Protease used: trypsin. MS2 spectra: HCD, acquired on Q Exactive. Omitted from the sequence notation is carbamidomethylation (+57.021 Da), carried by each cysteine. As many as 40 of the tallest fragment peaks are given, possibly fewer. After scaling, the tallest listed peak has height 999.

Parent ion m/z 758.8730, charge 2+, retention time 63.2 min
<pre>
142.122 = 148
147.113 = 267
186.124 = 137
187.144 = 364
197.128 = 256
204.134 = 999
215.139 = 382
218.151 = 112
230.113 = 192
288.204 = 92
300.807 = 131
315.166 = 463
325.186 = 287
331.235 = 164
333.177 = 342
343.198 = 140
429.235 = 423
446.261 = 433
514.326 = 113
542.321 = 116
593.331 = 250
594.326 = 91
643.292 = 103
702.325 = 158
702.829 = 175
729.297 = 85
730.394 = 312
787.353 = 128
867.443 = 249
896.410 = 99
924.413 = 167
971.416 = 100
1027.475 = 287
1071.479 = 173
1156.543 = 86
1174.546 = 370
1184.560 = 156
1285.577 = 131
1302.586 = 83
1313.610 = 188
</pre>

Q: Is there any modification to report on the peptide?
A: None.

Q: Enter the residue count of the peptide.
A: The peptide is 12 residues long.

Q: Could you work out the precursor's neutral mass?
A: First m/z − 1.00728, then × 2: 1515.731 Da.

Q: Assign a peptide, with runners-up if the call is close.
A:
- ITQFCHHFLEGK (0.99)

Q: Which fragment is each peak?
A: 147.11 y1 | 186.12 y2-H2O | 187.14 a2 | 197.13 b2-H2O | 204.13 y2 | 215.14 b2 | 230.11 TQ internal | 315.17 y3-H2O | 325.19 b3-H2O | 333.18 y3 | 343.20 b3 | 429.24 y4-NH3 | 446.26 y4 | 593.33 y5 | 643.29 y10-NH3 2+ | 702.33 y11 2+ | 702.83 y11 2+ iso1 | 730.39 y6 | 787.35 b6 | 867.44 y7 | 924.41 b7 | 1027.48 y8 | 1071.48 b8 | 1156.54 y9-H2O | 1174.55 y9 | 1184.56 b9 | 1285.58 y10-NH3 | 1302.59 y10 | 1313.61 b10

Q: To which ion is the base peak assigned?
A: m/z 204.134 is labelled y2, which refers to the last 2 residues (GK), charge 1+.

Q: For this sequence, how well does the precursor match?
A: The calculated m/z equals 758.8719; accordingly, the error equals +1.4 ppm.

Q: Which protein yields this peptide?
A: Protein disulfide-isomerase (P4hb, P04785), residues 341 to 352.